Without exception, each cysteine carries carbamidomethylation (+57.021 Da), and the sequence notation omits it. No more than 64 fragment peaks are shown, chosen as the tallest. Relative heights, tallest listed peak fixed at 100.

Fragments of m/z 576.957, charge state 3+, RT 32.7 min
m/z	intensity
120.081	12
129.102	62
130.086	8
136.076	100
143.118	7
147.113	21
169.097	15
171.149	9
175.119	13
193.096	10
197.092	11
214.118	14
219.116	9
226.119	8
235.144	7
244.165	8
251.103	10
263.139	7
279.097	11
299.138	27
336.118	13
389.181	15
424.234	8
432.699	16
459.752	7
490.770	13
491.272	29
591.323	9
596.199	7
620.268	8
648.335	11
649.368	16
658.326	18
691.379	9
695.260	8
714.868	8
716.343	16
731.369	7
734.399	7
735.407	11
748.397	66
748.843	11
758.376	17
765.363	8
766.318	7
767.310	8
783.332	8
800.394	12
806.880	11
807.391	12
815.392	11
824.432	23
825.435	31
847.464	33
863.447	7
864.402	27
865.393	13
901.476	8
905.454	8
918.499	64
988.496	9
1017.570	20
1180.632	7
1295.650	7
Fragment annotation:
y_1-H2O	129.102
y_1-NH3	130.086
imm Y	136.076
y_1	147.113
b_2-NH3	197.092
b_2	214.118
internal YV-CO	235.144
internal YD-CO	251.103
internal YV	263.139
internal YD	279.097
internal GYD	336.118
y_8²⁺	424.234
y_9²⁺	459.752
y_12²⁺	648.335
y_6	691.379
b_6-NH3	695.260
y_7-NH3	731.369
y_7	748.397
y_14²⁺	758.376
y_15-NH3²⁺	806.880
y_15²⁺	815.392
y_8	847.464
b_8-H2O	864.402
y_9-NH3	901.476
y_9	918.499
y_10	1017.570
y_11	1180.632
y_12	1295.650
Proposed peptide: VNGYDYVAVGNSTNKK
P(correct): 99%
Competing matches: n/a
Monoisotopic mass: 1727.8479 Da | Cleavages seen: 10 of 15 | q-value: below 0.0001 | Protein's organism: Nasonia vitripennis | Order not fixed by the main ion series: G3-Y4, N11-K15

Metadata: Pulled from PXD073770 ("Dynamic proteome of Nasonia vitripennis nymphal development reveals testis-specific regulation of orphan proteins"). The biological source of the sample is Nasonia vitripennis. Protease used: trypsin. Instrument | Q Exactive HF.